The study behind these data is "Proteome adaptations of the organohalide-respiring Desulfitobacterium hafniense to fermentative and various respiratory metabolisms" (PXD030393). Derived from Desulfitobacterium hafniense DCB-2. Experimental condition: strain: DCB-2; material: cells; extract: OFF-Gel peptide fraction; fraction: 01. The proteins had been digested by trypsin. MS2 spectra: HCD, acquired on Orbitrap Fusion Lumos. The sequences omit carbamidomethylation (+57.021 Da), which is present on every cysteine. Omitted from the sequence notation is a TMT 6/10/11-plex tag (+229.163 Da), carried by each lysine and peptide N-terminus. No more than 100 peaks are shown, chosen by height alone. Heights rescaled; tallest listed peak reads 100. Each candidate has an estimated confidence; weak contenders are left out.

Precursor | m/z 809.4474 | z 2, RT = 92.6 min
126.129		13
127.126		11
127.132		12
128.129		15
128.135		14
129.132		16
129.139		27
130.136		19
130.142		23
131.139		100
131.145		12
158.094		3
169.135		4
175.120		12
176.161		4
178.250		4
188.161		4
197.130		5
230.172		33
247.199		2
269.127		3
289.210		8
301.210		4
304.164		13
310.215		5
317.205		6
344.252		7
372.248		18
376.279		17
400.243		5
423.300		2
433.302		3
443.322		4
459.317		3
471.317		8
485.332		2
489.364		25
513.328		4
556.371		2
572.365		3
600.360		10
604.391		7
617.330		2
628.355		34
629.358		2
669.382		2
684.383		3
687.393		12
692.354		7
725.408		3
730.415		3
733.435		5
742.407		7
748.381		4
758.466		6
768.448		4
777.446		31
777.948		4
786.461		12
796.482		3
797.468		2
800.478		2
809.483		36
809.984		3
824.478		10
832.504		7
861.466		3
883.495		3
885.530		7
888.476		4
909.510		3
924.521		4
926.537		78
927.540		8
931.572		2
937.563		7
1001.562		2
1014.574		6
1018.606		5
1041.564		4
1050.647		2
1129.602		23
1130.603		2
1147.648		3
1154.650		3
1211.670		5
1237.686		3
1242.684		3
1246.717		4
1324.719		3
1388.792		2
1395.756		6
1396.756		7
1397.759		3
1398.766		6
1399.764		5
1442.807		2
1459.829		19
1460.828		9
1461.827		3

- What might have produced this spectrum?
  SM(ox)LDPVLLAEER - 99%

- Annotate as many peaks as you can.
  126.129 is reporter ion, 127.126 is reporter ion, 127.132 is reporter ion, 128.129 is reporter ion, 128.135 is reporter ion, 129.132 is reporter ion, 129.139 is reporter ion, 130.136 is reporter ion, 130.142 is reporter ion, 131.139 is reporter ion, 131.145 is reporter ion, 158.094 is y1-NH3, 175.120 is y1, 230.172 is cleaved tag, 289.210 is a1, 304.164 is y2, 310.215 is PVL internal, 317.205 is b1, 400.243 is b2-CH4SO, 423.300 is PVLL internal, 513.328 is b3-CH4SO, 617.330 is y5, 628.355 is b4-CH4SO, 629.358 is b4-CH4SO 13C, 692.354 is b4, 725.408 is b5-CH4SO, 730.415 is y6, 777.446 is precursor-CH4SO^2, 777.948 is precursor-CH4SO^2 13C, 824.478 is b6-CH4SO, 888.476 is b6, 909.510 is y8-NH3, 926.537 is y8, 927.540 is y8 13C, 937.563 is b7-CH4SO, 1001.562 is b7, 1041.564 is y9, 1050.647 is b8-CH4SO, 1154.650 is y10, 1237.686 is y11-CH4SO

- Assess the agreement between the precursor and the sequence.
  Using the theoretical m/z of 809.4396, one obtains an error of +9.6 ppm.

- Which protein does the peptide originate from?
  ATP-dependent DNA helicase (Dhaf_1514, B8FP41), residues 597 to 608.

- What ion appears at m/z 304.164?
  Ion y2 is the peak at m/z 304.164: the last 2 residues (ER), charge 1+.